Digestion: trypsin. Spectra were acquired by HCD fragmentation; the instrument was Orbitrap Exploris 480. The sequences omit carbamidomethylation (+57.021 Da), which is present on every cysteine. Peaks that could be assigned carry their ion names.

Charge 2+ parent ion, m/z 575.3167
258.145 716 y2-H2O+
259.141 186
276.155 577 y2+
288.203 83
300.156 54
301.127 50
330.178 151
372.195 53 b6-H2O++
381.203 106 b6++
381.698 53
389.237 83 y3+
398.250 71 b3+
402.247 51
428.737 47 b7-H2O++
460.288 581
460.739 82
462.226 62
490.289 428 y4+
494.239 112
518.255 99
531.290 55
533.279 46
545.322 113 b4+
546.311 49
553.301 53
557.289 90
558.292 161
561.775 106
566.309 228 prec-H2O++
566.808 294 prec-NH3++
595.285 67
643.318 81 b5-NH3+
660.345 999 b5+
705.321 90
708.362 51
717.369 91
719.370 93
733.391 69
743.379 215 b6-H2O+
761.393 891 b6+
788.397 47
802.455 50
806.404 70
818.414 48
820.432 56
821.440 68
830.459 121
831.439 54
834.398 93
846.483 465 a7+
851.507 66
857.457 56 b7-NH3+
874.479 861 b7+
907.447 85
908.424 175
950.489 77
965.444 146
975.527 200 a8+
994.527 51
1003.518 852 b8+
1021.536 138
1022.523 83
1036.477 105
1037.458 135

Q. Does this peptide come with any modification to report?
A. No, none.

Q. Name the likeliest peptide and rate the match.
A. {"RQIFDTIEK": 0.99}

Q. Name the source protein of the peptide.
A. DNA polymerase III subunit alpha (dnaE, Q1D042), residues 897 to 905.

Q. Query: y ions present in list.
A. y2, y3 and y4.

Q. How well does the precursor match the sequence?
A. Theoretical m/z = 575.3168, thus error = -0.1 ppm.

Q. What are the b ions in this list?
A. b3, b4, b5, b6, b7 and b8.